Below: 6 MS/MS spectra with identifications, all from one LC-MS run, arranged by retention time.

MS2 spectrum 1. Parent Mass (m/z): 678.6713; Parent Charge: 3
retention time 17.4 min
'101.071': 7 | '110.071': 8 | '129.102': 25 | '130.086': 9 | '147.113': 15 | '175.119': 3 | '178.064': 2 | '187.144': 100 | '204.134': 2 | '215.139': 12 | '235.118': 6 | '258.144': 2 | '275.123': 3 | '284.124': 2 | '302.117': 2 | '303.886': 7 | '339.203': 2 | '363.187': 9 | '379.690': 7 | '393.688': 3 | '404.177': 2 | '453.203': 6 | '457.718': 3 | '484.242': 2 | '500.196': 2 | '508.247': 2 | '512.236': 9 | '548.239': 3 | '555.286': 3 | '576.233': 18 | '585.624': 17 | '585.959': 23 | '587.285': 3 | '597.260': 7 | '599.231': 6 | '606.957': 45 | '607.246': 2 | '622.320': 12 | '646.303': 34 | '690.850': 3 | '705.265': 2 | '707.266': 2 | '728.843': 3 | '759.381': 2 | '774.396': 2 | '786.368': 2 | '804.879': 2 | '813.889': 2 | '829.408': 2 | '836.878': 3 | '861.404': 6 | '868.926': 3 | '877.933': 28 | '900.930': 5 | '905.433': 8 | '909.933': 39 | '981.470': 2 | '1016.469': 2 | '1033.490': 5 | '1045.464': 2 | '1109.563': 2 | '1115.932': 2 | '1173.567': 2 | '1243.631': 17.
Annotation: y1+ (147.113) | y3+ (363.187) | y6+ (646.303) | y7+ (774.396) | y8+ (905.433) | y9+ (1033.490) | y11+ (1243.631) | y11++ (622.320) | y12++ (690.850) | y13++ (759.381) | y15++ (861.404) | y16++ (909.933) | y16+++ (606.957) | b2+ (215.139) | y1-H2O+ (129.102) | y1-NH3+ (130.086) | y2-H2O+ (258.144) | y9-NH3+ (1016.469) | y9-H2O++ (508.247) | y15-CH4SO++ (829.408) | y16-CH4SO++ (877.933) | y16-H2O++ (900.930) | a2+ (187.144) | int(HP) (235.118) | int(HH) (275.123) | int(PAD) (284.124) | int(PGM[Oxidation]) (302.117) | int(PIQ) (339.203) | int(PADSE) (500.196) | int(PGM[Oxidation]HH) (576.233) | Q immonium (101.071) | H immonium (110.071)
Suggested sequence: TLPGM[Oxidation]HHPIQMKPADSEK isolated at M+1, probability 0.90; TLP[Oxidation]GMHHPIQMKPADSEK isolated at M+1, probability 0.05
Calculated mass: 2031.9870 Da
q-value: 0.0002

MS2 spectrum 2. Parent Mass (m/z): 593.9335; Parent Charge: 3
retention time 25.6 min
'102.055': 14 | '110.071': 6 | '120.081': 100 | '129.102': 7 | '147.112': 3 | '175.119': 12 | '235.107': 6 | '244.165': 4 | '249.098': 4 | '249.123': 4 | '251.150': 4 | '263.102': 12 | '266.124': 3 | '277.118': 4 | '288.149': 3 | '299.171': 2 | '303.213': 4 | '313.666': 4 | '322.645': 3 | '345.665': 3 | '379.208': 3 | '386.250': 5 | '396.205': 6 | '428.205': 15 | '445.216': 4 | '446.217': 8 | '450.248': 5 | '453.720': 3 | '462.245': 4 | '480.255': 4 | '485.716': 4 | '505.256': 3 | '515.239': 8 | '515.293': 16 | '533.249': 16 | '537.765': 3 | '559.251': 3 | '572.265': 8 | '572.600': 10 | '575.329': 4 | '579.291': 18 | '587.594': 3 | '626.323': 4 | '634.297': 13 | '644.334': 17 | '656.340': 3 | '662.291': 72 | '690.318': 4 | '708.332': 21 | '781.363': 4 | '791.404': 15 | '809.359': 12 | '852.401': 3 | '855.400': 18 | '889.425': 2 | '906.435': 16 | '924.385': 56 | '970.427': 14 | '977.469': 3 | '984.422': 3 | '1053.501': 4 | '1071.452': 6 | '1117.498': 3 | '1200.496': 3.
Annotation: y1+ (175.119) | y2+ (303.213) | y3+ (450.248) | y4+ (579.291) | y5+ (708.332) | y6+ (855.400) | y6++ (428.205) | y7+ (970.427) | y7++ (485.716) | y8+ (1117.498) | y8++ (559.251) | b2+ (288.149) | b4+ (446.217) | b5+ (533.249) | b6+ (662.291) | b7+ (809.359) | b8+ (924.385) | b9+ (1071.452) | b10+ (1200.496) | y3-CH4SO+ (386.250) | y4-CH4SO+ (515.293) | y5-CH4SO+ (644.334) | y5-H2O+ (690.318) | y5-H2O++ (345.665) | y6-CH4SO+ (791.404) | y6-CH4SO++ (396.205) | y7-CH4SO+ (906.435) | y7-CH4SO++ (453.720) | y8-CH4SO+ (1053.501) | b5-H2O+ (515.239) | b6-H2O++ (322.645) | a5+ (505.256) | a6+ (634.297) | a7+ (781.363) | prec-CH4SO+++ (572.265) | prec-H2O+++ (587.594) | int(FD-CO) (235.107) | int(EF-CO) (249.123) | int(FD) (263.102) | int(EF) (277.118) | E immonium (102.055) | F immonium (120.081) | prec-CH4SO+++ 13C (572.600)
Suggested sequence: RMTGSEFDFEEM[Oxidation]KR isolated at M+1, probability 0.99
Calculated mass: 1777.7764 Da
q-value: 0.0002

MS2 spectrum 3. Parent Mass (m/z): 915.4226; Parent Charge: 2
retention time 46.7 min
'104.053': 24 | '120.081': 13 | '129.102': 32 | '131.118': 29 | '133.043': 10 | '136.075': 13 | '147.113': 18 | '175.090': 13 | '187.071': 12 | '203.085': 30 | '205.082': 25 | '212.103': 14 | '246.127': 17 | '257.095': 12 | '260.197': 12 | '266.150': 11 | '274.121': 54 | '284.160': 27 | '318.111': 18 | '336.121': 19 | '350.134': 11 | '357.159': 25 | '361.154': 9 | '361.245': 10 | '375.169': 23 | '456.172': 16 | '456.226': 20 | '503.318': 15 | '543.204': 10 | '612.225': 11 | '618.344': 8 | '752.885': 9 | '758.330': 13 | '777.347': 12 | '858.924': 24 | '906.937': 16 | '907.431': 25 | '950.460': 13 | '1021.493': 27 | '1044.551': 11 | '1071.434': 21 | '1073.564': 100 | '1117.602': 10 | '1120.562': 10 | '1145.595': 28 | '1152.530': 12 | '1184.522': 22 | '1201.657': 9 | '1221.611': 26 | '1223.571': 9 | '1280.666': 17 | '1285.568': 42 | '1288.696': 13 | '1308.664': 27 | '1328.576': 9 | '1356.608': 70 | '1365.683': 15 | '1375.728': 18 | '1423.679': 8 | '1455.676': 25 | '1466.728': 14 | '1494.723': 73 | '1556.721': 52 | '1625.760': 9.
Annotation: y2+ (205.082) | y3+ (336.121) | y9+ (1071.434) | y10+ (1184.522) | y11+ (1285.568) | y12+ (1356.608) | y13+ (1455.676) | y14+ (1556.721) | b2+ (274.121) | b3+ (375.169) | b9+ (1044.551) | b10+ (1145.595) | b11+ (1308.664) | b12+ (1365.683) | b13+ (1494.723) | b14+ (1625.760) | y2-H2O+ (187.071) | y3-H2O+ (318.111) | b3-H2O+ (357.159) | b4-H2O+ (456.226) | a2+ (246.127) | a10+ (1117.602) | a11+ (1280.666) | a13+ (1466.728) | int(MA-CO) (175.090) | int(MA) (203.085) | int(YGE) (350.134) | int(C[Carbamidomethyl]TV) (361.154) | M immonium (104.053) | C(cam) immonium (133.043) | Y immonium (136.075)
Suggested sequence: LC[Carbamidomethyl]TVATLRETYGEMAD, probability 0.99
Calculated mass: 1828.8335 Da
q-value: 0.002
Specificity: one end was not made by the enzyme

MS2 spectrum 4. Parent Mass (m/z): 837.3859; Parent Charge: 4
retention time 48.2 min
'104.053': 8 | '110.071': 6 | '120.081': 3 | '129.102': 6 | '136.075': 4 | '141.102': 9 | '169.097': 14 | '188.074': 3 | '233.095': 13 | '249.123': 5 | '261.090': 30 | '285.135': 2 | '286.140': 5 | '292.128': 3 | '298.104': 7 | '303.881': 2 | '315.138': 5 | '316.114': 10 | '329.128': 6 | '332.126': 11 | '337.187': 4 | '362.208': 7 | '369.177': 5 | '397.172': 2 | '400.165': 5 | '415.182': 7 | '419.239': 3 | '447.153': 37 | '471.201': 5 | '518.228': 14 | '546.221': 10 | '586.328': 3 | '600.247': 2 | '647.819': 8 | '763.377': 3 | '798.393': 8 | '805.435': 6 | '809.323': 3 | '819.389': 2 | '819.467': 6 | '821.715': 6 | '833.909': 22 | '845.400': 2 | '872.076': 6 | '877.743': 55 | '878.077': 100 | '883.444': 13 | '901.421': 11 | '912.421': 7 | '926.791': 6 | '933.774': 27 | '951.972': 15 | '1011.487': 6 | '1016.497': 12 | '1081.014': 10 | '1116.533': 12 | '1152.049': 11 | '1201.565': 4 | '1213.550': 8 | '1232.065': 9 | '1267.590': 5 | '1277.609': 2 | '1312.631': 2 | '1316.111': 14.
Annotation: y7++ (419.239) | y11++ (647.819) | y14++ (798.393) | y15++ (833.909) | y16++ (883.444) | y17++ (951.972) | y18++ (1016.497) | y19++ (1081.014) | y20++ (1116.533) | y21++ (1152.049) | y22++ (1232.065) | y22+++ (821.715) | y23++ (1267.590) | y23+++ (845.400) | y24++ (1316.111) | y24+++ (877.743) | y25+++ (901.421) | y26+++ (933.774) | b2+ (261.090) | b3+ (332.126) | b4+ (447.153) | b5+ (546.221) | y11-NH3+ (1277.609) | a2+ (233.095) | a5+ (518.228) | int(PA-CO) (141.102) | int(PA) (169.097) | int(ADV) (286.140) | int(EAD-H2O) (298.104) | int(EAD) (316.114) | int(PAC[Carbamidomethyl]) (329.128) | int(PAPA) (337.187) | int(APAC[Carbamidomethyl]) (400.165) | int(EADV) (415.182) | int(PAC[Carbamidomethyl]AA) (471.201) | int(PAC[Carbamidomethyl]AAE) (600.247) | M immonium (104.053) | H immonium (110.071) | y24+++ 13C (878.077)
Suggested sequence: MEADVPAPAC[Carbamidomethyl]AAEEHVAAMVPAC[Carbamidomethyl]EPSRQPPR isolated at M+2, probability 0.99
Calculated mass: 3343.5206 Da
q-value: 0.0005

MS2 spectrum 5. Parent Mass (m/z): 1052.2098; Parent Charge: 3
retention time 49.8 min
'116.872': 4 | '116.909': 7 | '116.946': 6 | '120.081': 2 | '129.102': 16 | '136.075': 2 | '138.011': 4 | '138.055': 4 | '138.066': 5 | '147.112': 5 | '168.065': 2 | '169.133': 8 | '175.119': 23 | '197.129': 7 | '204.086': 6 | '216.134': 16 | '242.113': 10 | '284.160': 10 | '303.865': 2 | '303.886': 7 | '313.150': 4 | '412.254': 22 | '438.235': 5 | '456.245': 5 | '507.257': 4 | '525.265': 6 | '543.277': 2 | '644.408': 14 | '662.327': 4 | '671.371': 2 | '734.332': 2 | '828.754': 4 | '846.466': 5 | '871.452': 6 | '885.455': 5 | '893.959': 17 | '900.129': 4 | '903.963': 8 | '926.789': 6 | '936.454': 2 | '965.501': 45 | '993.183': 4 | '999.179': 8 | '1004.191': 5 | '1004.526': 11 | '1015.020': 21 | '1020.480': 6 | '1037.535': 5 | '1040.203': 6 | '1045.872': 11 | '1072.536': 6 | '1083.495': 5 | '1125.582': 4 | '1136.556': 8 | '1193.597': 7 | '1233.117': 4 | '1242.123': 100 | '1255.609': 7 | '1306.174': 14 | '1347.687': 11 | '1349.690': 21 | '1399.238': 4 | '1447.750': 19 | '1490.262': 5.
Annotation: y1+ (175.119) | y5+ (644.408) | y7+ (846.466) | y11+ (1347.687) | y15++ (893.959) | y17++ (1015.020) | y18++ (1072.536) | y20++ (1193.597) | y21++ (1242.123) | y22++ (1306.174) | y23++ (1349.690) | y25++ (1447.750) | y25+++ (965.501) | y26+++ (999.179) | b5+ (456.245) | b6+ (543.277) | b7+ (671.371) | b11+ (1125.582) | b17++ (903.963) | b23++ (1255.609) | b27++ (1490.262) | y21-H2O++ (1233.117) | b3-H2O+ (242.113) | b5-H2O+ (438.235) | b6-H2O+ (525.265) | prec-H2O+++ (1045.872) | int(PV-CO) (169.133) | int(PV) (197.129) | int(SK) (216.134) | int(PVS) (284.160) | int(PVSK) (412.254)
Suggested sequence: GTTPVSKPLEDIEARPDMQLESDLKLDR isolated at M+1, probability 0.90
Calculated mass: 3152.6023 Da
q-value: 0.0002

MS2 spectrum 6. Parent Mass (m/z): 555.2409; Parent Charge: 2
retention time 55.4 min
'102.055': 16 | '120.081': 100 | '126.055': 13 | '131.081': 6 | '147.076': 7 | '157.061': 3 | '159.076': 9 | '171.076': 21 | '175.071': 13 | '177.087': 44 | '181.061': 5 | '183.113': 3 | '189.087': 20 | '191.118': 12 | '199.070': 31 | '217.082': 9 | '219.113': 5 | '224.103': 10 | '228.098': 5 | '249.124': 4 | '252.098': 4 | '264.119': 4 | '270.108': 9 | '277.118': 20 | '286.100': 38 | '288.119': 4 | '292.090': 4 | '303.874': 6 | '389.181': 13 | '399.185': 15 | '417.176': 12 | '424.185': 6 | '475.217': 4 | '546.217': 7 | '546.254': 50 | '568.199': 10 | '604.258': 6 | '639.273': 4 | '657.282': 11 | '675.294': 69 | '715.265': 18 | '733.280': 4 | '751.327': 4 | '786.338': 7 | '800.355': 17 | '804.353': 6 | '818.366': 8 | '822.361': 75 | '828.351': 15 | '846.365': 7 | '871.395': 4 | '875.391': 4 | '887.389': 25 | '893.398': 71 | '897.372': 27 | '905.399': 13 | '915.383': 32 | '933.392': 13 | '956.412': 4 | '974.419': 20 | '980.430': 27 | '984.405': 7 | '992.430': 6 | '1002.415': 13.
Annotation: y2+ (177.087) | y3+ (264.119) | y6+ (675.294) | y7+ (822.361) | y8+ (893.398) | y9+ (980.430) | b2+ (217.082) | b3+ (288.119) | b6+ (733.280) | b7+ (846.365) | b8+ (933.392) | y2-H2O+ (159.076) | y6-H2O+ (657.282) | y7-H2O+ (804.353) | y8-H2O+ (875.391) | b2-H2O+ (199.070) | b3-H2O+ (270.108) | b4-H2O+ (417.176) | b5-H2O+ (568.199) | b6-H2O+ (715.265) | b7-H2O+ (828.351) | b8-H2O+ (915.383) | b9-H2O+ (1002.415) | a1+ (102.055) | a2+ (189.087) | a7+ (818.366) | a8+ (905.399) | int(SS-CO) (147.076) | int(SS-H2O) (157.061) | int(SS) (175.071) | int(AF-CO) (191.118) | int(AF) (219.113) | F immonium (120.081)
Suggested sequence: ESAFEFLSSA plus a sodium ion in place of a proton (+21.982 Da), site not determined, probability 0.90

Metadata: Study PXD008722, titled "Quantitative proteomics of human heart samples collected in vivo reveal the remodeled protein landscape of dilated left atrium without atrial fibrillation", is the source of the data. The specimen is from Homo sapiens. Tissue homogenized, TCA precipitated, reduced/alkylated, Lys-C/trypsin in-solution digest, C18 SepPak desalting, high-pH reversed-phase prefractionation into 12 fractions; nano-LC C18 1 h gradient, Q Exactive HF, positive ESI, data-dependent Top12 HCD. Digested with trypsin. MS/MS fragmentation: HCD.